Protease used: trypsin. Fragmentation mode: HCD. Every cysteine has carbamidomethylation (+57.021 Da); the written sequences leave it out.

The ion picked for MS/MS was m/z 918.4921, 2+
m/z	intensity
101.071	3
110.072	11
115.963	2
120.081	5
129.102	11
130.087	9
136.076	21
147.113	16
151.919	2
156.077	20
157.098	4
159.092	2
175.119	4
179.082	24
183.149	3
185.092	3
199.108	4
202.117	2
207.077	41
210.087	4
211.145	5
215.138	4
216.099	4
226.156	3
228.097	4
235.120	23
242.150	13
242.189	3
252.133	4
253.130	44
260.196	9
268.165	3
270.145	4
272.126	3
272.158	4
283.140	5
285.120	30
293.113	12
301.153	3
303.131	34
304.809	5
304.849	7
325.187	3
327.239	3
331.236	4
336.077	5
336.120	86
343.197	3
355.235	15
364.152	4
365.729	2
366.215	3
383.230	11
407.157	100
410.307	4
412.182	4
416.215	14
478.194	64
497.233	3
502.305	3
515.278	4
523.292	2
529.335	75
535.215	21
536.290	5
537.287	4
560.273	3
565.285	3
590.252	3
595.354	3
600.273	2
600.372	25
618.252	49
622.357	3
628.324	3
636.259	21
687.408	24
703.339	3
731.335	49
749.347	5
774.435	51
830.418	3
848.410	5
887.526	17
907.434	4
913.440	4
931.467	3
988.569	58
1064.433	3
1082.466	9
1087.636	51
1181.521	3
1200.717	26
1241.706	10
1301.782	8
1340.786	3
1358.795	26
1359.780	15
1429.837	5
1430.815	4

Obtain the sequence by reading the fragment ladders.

At charge 2+, a precursor m/z of 918.4921 gives a neutral mass of 1834.970 Da.

y ions: C-terminus first, starting mass water plus a proton (19.018):
y1 147.113: +128.095 = K
y2 260.196: +113.083 = L/I
y3 331.236: +71.040 = A
y5 529.335: +198.099 = possibly P + T
y6 600.372: +71.037 = A
y7 687.408: +87.036 = S
y8 774.435: +87.027 = S
y9 887.526: +113.091 = L/I
y10 988.569: +101.043 = T
y11 1087.636: +99.067 = V
y12 1200.717: +113.081 = L/I
y13 1301.782: +101.065 = T
y14 1358.795: +57.013 = G
y15 1429.837: +71.042 = A
Whole peptide (MH+) minus the last y ion: 406.14 = an unassigned stretch

The b series goes from the N-terminus, and its starting value is a proton (1.007):
b1 207.077: +206.070 = Y with the terminal +43.01
b2 336.120: +129.043 = E
b3 407.157: +71.037 = A
b4 478.194: +71.037 = A
b5 535.215: +57.021 = G
b6 636.259: +101.044 = T
b7 749.347: +113.088 = L/I
b8 848.410: +99.063 = V

These steps get as far as [Carbamyl]-YEAAGTLVTLSSA[gap 198.099]ALK, leaving the gaps open. Any L could be I.

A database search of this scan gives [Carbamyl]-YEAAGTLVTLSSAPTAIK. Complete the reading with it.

Gap 198.099 -> PT (198.100)
Calculated mass 1834.968 Da; observed 1834.970 Da.

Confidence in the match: 99%
Labelled peaks:
| m/z | ion |
|---|---|
| 129.102 | y1-H2O |
| 130.087 | y1-NH3 |
| 136.076 | imm(Y) |
| 147.113 | y1 |
| 179.082 | a1 |
| 199.108 | internal PT |
| 207.077 | b1 |
| 215.138 | internal TL |
| 242.189 | y2-H2O |
| 252.133 | internal APT-H2O |
| 260.196 | y2 |
| 270.145 | internal APT |
| 272.126 | internal EAA |
| 301.153 | internal AAGT |
| 331.236 | y3 |
| 336.120 | b2 |
| 343.197 | internal AGTL |
| 383.230 | internal PTAI |
| 407.157 | b3 |
| 478.194 | b4 |
| 529.335 | y5 |
| 535.215 | b5 |
| 600.372 | y6 |
| 618.252 | b6-H2O |
| 636.259 | b6 |
| 687.408 | y7 |
| 731.335 | b7-H2O |
| 749.347 | b7 |
| 774.435 | y8 |
| 848.410 | b8 |
| 887.526 | y9 |
| 988.569 | y10 |
| 1087.636 | y11 |
| 1200.717 | y12 |
| 1301.782 | y13 |
| 1340.786 | y14-H2O |
| 1358.795 | y14 |
| 1429.837 | y15 |